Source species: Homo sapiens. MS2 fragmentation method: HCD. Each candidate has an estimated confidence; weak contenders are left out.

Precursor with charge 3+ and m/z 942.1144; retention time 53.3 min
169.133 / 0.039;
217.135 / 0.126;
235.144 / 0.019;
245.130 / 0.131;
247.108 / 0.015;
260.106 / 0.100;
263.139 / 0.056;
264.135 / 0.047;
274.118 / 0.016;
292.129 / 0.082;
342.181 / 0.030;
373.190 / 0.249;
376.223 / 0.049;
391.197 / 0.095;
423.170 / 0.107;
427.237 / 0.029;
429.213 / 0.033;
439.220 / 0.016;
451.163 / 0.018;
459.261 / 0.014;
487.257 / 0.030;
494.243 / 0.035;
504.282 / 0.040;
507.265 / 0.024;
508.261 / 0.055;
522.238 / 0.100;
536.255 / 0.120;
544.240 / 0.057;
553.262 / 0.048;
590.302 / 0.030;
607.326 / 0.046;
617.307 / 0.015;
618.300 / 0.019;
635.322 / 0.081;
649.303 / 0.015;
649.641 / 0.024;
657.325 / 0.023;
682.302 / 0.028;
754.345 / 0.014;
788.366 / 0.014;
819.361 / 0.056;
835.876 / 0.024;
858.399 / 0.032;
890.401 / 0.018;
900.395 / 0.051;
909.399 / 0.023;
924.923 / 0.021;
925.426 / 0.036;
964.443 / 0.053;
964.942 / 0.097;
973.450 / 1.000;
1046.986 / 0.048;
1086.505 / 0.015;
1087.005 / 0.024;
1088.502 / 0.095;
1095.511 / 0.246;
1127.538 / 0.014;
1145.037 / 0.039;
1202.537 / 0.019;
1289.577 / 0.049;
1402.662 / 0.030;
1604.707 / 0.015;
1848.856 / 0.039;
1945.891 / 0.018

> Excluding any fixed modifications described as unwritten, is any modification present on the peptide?
Modifications to report: none.

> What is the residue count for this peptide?
24 residues in total.

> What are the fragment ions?
ion	m/z
y3	439.220
y4	553.262
y5	682.302
y6	819.361
y7	890.401
y9	1088.502
y10	1202.537
y11	1289.577
y12	1402.662
y14	1604.707
y16	1848.856
y16²⁺	924.923
y17	1945.891
y17²⁺	973.450
y18²⁺	1046.986
y19²⁺	1095.511
y20²⁺	1145.037
b2	245.130
b3	373.190
b4	536.255
b5	635.322
y17-H2O²⁺	964.443
y17-NH3²⁺	964.942
y19-H2O²⁺	1086.505
y19-NH3²⁺	1087.005
b5-H2O	617.307
b5-NH3	618.300
b20-H2O²⁺	1127.538
a2	217.135
a4	508.261
a5	607.326
internal YV-CO	235.144
internal MQ	260.106
internal YV	263.139
internal QY-CO	264.135
internal QY	292.129
internal PFP	342.181
internal QYV	391.197
internal MQY	423.170
internal PPFS	429.213
internal MQYV	522.238
internal PPFSD	544.240
internal PPFSDI	657.325
y16²⁺ iso1	925.426

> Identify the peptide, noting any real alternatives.
IMQYVPFPPFSDISNPTAHENYEK
Confidence: 0.99

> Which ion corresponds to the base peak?
That's y17²⁺ at m/z 973.450, in other words the last 17 residues (PPFSDISNPTAHENYEK), charge 2+.